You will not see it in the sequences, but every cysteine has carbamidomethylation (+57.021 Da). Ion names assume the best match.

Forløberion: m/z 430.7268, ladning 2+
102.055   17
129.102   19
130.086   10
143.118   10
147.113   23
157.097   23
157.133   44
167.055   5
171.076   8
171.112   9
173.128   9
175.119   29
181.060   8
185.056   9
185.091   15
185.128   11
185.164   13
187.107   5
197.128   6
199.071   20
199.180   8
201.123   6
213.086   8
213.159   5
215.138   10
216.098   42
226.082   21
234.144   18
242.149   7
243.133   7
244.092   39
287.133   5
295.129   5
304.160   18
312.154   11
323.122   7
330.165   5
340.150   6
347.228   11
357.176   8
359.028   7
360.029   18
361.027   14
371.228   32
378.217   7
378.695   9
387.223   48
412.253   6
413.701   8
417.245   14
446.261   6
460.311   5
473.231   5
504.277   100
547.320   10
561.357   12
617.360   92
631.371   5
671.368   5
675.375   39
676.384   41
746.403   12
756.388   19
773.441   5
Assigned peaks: 175.119 = y1+ +R | 304.160 = y2+ +E | 417.245 = y3+ +I | 504.277 = y4+ +S | 617.360 = y5+ +L | 746.403 = y6+ +E | 244.092 = b2+ +NE | 357.176 = b3+ +L | 287.133 = y2-NH3+ | 226.082 = b2-H2O+ | 340.150 = b3-NH3+ | 216.098 = a2+ | 312.154 = int ELS-H2O | 330.165 = int ELS | 102.055 = imm E
Peptide candidates:
1. NELSIER (confidence 99%)
Modifications: none
Calculated monoisotopic mass: 859.4399 Da
Error: -1.0 ppm
Explained intensity: 40%
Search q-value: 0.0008
Stretches of unproven order: none

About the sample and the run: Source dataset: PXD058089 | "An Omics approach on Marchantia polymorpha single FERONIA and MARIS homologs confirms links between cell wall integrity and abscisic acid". The sample was taken from Marchantia polymorpha. Protease: trypsin. Instrument and fragmentation method: Q Exactive Plus, HCD.